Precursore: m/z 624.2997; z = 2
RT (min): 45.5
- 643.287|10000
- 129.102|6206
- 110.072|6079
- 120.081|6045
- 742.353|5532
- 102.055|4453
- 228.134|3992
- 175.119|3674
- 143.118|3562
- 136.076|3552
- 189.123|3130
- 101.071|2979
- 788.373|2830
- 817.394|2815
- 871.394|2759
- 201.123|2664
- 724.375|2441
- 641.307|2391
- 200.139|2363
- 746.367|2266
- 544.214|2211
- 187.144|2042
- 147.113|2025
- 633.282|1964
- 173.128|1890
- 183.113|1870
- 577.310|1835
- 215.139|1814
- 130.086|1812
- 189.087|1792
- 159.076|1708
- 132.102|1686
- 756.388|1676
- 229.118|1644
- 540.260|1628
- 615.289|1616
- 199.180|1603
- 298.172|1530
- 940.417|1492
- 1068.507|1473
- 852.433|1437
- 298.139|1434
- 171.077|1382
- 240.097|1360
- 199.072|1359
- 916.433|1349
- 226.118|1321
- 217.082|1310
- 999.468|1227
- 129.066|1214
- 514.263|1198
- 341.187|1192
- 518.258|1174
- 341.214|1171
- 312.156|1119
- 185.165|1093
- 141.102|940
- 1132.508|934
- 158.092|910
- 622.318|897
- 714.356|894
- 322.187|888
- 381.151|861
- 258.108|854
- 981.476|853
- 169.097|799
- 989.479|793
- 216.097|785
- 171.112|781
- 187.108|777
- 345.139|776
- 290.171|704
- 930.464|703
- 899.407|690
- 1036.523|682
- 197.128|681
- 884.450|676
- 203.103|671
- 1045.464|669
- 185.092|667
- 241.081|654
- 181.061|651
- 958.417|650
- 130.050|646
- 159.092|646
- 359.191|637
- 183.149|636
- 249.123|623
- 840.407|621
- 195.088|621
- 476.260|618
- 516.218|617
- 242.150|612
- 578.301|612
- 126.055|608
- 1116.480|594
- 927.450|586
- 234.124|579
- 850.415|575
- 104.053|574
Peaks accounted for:
y1+ 132.102
y2+ 189.123
y3+ 290.171
b2+ 195.088
b4+ 381.151
b5+ 544.214
b6+ 643.287
b7+ 742.353
b8+ 871.394
b9+ 958.417
y2-H2O+ 171.112
y4-H2O+ 359.191
b9-H2O+ 940.417
a5+ 516.218
a7+ 714.356
precursor-H2O++ 615.289
E immonium 102.055
H immonium 110.072
Y immonium 136.076
Peptide call: HGADYVVESTGI - 0.99
Calculated monoisotopic mass: 1246.5830 Da | Precursor mass error: +1.5 ppm | From protein: Glyceraldehyde-3-phosphate dehydrogenase (A0A6C0SMU3) | Location: 151-162 | Order taken from the database: H1-G2, A3-D4

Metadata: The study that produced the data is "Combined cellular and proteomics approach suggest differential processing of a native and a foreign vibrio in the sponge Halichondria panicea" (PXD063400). The sample was obtained from Halichondria panicea. Conditions of this sample: material: dissociated sponge cells. Digested with trypsin. The measurements used Q Exactive Plus as the mass spectrometer and HCD for fragmentation.